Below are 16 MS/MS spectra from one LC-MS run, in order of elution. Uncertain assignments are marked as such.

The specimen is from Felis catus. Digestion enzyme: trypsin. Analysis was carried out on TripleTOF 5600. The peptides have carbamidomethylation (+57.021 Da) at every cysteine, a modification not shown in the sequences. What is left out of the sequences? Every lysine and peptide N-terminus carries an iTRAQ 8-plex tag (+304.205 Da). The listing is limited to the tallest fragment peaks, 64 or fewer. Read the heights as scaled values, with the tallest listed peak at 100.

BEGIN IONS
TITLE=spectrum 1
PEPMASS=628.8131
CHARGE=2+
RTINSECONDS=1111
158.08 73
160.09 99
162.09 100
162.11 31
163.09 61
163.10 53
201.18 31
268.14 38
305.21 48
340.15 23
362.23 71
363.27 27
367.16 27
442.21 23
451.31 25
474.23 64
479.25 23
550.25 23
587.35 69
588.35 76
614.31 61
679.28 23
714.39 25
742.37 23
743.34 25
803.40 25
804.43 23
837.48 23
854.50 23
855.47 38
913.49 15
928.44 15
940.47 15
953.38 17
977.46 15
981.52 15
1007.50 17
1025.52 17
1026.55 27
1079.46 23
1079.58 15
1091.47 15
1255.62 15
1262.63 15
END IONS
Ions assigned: none made
Suggested sequence: no reliable match

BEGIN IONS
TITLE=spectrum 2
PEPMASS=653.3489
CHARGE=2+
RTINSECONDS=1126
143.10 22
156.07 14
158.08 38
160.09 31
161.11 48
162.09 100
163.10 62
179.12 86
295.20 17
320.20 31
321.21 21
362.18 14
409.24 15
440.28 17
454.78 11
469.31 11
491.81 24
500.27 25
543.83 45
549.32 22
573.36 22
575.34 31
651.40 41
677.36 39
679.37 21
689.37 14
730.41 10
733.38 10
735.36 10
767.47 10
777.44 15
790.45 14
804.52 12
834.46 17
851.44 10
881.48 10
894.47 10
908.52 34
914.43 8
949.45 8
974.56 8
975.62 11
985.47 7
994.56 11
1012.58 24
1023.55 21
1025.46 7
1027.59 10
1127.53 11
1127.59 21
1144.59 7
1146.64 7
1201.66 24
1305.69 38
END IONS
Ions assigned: none made
Suggested sequence: unknown

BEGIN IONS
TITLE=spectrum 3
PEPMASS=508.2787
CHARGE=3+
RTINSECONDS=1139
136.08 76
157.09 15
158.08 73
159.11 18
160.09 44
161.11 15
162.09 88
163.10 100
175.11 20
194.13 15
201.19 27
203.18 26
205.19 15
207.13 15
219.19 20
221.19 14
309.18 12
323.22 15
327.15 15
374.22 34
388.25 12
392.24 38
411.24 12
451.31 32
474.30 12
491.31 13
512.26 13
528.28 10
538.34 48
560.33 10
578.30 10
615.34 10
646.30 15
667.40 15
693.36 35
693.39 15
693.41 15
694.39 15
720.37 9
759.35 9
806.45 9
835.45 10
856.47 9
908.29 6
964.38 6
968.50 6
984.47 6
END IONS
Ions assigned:
451.31 → y1
538.34 → y2
667.40 → y3
392.24 → b1
491.31 → b2
693.36 → b4
560.33 → b3-18
136.08 → immonium Y
Suggested sequence: SVSDYESK
Confidence: 90%
Modifications: only the fixed ones
Molecular formula: C52[13C]14H107N15[15N]2O23
Source protein: Protein disulfide-isomerase (P4HB, A0ABI7YP54)

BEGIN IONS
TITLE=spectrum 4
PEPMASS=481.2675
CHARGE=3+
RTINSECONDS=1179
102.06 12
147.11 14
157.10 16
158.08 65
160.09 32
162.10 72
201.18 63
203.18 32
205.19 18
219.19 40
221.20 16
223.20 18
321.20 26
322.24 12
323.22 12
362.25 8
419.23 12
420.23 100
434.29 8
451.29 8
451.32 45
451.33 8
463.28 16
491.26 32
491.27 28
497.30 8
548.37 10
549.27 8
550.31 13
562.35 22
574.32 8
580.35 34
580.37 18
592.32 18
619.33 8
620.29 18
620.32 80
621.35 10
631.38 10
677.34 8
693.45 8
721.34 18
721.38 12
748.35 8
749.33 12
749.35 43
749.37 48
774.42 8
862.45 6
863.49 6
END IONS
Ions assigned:
451.32 → y1
580.35 → y2
693.45 → y3
420.23 → b1
491.27 → b2
620.32 → b3
749.37 → b4
862.45 → b5
434.29 → y1-17
562.35 → y2-18
463.28 → a2
592.32 → a3
102.06 → immonium E
Suggested sequence: DAEELEK
Confidence: 90%
Modifications: only the fixed ones
Molecular formula: C48[13C]14H104N14[15N]2O22
Source protein: Spectrin alpha, non-erythrocytic 1 (SPTAN1, A0ABI8AFI9)

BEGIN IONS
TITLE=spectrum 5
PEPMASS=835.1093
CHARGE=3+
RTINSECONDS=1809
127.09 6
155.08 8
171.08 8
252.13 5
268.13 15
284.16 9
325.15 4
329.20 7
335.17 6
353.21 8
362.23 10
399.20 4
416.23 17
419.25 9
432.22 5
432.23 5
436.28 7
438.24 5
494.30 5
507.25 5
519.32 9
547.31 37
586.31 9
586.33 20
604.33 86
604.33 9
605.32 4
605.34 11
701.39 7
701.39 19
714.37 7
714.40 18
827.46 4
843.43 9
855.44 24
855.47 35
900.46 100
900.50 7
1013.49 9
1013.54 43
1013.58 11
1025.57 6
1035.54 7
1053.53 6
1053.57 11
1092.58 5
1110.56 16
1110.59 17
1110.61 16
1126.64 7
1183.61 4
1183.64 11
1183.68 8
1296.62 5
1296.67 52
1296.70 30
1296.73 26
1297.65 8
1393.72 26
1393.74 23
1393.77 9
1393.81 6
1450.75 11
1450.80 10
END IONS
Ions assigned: none made
Suggested sequence: no reliable match

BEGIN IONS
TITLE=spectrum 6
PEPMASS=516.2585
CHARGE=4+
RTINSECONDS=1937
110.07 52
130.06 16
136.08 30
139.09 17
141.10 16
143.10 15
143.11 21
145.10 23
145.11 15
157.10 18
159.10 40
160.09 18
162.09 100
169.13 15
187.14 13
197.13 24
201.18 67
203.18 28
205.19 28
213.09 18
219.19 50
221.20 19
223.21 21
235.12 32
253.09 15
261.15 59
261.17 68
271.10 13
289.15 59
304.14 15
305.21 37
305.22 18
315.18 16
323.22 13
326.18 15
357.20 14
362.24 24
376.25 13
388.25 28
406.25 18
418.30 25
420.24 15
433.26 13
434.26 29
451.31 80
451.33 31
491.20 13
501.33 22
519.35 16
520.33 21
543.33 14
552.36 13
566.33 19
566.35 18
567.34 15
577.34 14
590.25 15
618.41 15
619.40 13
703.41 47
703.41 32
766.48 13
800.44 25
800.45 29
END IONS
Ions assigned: none made
Suggested sequence: no reliable match

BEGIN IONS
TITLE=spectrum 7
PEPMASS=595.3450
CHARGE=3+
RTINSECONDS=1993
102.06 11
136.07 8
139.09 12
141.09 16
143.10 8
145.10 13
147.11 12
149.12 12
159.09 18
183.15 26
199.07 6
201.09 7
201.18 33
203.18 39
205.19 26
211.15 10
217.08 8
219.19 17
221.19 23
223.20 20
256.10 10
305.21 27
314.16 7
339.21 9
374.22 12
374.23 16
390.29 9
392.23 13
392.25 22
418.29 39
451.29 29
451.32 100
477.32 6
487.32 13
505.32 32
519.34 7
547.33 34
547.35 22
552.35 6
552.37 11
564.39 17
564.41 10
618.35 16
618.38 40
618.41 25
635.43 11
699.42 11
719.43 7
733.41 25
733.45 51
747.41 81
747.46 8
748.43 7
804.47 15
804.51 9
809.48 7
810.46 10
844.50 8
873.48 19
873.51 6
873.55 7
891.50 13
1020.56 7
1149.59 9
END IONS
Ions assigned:
451.32 → y1
552.37 → y2
699.42 → y3
418.29 → b1
547.33 → b2
618.38 → b3
747.41 → b4
809.48 → y4-18
810.46 → y4-17
390.29 → a1
519.34 → a2
Suggested sequence: IEAEPIQFTK
Confidence: 90%
Modifications: only the fixed ones
Molecular formula: C68[13C]14H134N18[15N]2O23
Source protein: Titin (TTN, A0ABI8A553)

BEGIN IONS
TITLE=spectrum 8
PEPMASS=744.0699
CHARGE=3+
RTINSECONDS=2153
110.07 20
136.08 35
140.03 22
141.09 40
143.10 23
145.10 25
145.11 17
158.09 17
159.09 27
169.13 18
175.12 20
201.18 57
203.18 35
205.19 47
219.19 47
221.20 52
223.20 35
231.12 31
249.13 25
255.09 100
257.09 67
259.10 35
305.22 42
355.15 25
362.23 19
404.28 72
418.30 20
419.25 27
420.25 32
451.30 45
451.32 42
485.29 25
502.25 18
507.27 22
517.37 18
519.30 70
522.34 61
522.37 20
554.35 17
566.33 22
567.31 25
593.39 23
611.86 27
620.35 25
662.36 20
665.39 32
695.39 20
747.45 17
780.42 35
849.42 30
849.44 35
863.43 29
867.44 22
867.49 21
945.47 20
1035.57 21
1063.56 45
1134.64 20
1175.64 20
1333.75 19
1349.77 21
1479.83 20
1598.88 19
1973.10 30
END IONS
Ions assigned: none made
Suggested sequence: none found

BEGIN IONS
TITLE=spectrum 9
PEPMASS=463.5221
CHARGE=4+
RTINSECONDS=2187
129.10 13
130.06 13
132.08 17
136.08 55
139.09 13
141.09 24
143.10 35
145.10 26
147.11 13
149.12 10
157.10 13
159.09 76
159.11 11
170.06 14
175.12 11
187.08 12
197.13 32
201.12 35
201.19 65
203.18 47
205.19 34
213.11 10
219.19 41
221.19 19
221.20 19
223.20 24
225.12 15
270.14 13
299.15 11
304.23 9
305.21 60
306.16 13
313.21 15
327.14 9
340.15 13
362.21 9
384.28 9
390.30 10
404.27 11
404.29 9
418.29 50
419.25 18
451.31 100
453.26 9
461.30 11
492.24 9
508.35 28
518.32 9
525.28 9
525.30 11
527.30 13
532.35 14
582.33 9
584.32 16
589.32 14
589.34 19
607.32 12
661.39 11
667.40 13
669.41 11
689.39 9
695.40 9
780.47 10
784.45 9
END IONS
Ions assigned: none made
Suggested sequence: no peptide assigned

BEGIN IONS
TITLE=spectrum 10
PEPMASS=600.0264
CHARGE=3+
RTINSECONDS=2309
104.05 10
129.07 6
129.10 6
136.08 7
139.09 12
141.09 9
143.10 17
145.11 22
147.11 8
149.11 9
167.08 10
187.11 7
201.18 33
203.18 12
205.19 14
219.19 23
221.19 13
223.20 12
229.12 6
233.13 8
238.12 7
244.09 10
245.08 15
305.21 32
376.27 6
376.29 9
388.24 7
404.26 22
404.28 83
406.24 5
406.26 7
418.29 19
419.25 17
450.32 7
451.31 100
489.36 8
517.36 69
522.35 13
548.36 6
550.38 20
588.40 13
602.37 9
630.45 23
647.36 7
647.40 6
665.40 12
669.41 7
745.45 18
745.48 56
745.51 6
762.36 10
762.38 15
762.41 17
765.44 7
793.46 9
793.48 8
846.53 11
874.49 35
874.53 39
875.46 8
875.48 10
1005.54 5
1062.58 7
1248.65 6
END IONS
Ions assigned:
451.31 → y1
522.35 → y2
418.29 → b1
517.36 → b2
588.40 → b3
489.36 → a2
305.21 → tag ion
Suggested sequence: IVALSSSLSNAK
Confidence: 40%

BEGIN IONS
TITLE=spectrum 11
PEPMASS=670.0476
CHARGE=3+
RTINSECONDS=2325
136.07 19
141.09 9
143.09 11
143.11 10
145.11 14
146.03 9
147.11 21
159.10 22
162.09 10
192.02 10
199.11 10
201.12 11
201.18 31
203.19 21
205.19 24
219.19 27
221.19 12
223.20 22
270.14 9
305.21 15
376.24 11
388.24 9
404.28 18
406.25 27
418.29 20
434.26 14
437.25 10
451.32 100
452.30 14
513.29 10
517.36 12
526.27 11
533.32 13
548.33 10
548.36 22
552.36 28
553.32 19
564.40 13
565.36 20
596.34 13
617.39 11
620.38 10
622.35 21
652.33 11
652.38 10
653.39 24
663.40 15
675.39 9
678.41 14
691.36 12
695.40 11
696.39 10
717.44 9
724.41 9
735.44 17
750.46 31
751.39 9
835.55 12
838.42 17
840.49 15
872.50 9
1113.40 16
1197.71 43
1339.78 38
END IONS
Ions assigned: none made
Suggested sequence: no confident match

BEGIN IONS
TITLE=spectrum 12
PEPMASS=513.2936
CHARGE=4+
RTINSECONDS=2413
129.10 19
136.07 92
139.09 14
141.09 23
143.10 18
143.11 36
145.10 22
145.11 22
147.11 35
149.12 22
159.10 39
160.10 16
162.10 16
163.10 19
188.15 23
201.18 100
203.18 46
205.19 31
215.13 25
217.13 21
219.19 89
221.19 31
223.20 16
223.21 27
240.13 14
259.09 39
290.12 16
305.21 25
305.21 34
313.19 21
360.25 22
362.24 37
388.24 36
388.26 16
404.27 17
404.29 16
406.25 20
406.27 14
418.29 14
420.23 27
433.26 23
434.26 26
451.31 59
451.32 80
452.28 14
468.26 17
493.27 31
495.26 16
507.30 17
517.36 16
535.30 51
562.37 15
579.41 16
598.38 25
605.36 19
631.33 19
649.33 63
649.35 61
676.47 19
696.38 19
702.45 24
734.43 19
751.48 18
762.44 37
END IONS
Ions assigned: none made
Suggested sequence: unassigned

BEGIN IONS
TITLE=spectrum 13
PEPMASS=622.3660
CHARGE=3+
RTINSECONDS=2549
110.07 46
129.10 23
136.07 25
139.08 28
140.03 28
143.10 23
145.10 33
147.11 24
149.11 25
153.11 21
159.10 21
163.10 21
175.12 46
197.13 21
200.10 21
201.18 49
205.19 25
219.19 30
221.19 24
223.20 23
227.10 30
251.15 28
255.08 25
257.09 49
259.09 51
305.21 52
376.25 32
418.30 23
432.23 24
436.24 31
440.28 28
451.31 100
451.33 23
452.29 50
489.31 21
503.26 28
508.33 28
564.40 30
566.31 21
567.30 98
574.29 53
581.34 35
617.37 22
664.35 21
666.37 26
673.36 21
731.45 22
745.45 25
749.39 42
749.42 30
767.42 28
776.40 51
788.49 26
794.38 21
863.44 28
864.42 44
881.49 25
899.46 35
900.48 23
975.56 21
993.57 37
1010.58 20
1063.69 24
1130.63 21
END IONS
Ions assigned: none made
Suggested sequence: not identified

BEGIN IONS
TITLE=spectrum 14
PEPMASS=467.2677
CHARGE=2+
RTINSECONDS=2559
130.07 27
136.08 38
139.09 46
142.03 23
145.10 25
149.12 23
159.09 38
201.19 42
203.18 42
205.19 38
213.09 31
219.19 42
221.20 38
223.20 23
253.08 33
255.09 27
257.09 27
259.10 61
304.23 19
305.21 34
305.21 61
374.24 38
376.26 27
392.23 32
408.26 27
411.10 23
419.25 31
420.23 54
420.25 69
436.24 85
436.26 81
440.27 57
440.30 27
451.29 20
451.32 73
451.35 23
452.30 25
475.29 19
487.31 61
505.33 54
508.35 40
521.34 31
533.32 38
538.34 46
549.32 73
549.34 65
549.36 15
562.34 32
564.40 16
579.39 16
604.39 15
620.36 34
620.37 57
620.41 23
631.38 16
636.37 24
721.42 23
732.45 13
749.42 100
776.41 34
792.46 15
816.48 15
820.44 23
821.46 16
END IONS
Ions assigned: none made
Suggested sequence: unidentified

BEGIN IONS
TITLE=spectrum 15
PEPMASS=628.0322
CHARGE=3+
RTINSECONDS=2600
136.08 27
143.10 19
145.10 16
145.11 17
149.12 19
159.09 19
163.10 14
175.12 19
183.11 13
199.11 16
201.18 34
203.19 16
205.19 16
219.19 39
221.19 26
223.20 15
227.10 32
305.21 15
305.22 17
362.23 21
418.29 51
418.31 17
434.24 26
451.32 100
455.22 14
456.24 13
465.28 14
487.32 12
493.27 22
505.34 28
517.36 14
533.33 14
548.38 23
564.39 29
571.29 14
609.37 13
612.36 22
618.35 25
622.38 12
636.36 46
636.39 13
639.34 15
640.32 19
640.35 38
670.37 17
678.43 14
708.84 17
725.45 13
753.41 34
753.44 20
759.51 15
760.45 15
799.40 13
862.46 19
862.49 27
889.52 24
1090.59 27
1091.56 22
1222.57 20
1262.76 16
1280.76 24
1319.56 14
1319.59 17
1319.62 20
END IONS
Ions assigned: none made
Suggested sequence: no reliable match

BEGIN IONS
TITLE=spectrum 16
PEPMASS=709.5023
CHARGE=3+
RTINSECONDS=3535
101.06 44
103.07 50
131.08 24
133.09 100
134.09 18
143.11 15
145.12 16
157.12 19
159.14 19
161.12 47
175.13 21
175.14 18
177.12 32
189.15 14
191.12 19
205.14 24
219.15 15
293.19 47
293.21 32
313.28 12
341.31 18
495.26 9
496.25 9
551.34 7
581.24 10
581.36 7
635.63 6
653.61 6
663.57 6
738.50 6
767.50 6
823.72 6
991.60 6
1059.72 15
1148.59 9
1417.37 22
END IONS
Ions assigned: none made
Suggested sequence: no confident match